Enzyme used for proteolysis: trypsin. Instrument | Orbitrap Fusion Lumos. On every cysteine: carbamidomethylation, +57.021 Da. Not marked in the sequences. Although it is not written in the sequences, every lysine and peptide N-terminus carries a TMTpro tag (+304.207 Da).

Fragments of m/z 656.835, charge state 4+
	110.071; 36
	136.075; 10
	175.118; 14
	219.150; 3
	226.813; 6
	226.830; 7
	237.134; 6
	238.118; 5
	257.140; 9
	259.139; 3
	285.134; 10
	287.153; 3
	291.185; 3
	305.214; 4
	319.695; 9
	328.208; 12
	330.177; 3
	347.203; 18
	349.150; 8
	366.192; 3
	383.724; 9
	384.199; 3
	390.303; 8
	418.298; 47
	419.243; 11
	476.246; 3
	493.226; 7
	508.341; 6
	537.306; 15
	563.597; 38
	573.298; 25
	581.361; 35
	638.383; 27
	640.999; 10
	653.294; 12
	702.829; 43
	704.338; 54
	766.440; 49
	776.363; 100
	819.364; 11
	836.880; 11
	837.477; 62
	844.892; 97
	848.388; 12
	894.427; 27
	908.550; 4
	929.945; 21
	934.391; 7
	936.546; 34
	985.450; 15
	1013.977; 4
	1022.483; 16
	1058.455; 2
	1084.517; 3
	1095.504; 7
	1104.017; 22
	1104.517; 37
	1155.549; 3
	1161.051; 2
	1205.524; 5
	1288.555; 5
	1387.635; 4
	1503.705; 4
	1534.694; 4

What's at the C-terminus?
R, arginine.

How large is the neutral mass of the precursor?
M = (m/z − 1.00728) × 4 = 2623.311 Da.

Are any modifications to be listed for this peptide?
No, there is none to report.

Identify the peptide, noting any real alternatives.
IYGQAVHFVNTRDDMPEATR, confident, 99%

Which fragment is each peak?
{"175.118": "y_1", "347.203": "y_3", "476.246": "y_4", "573.298": "y_5", "287.153": "y_5++", "704.338": "y_6", "819.364": "y_7", "934.391": "y_8", "653.294": "y_11++", "702.829": "y_12++", "776.363": "y_13++", "844.892": "y_14++", "563.597": "y_14+++", "894.427": "y_15++", "929.945": "y_16++", "1022.483": "y_18++", "1104.017": "y_19++", "418.298": "b_1", "581.361": "b_2", "638.383": "b_3", "766.440": "b_4", "837.477": "b_5", "936.546": "b_6", "537.306": "b_7++", "640.999": "b_14+++", "259.139": "y_2-NH3", "330.177": "y_3-NH3", "1288.555": "y_11-NH3", "1387.635": "y_12-NH3", "1534.694": "y_13-NH3", "1013.977": "y_18-NH3++", "1095.504": "y_19-NH3++", "390.303": "a_1", "908.550": "a_6", "237.134": "internal VH", "257.140": "internal HF-CO", "285.134": "internal HF", "349.150": "internal YGQ", "384.199": "internal VHF", "110.071": "immonium H", "136.075": "immonium Y", "305.214": "intact tag", "1104.517": "y_19++ iso1"}

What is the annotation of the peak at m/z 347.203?
Peak m/z 347.203 -> y_3: the last 3 residues (ATR), charge 1+.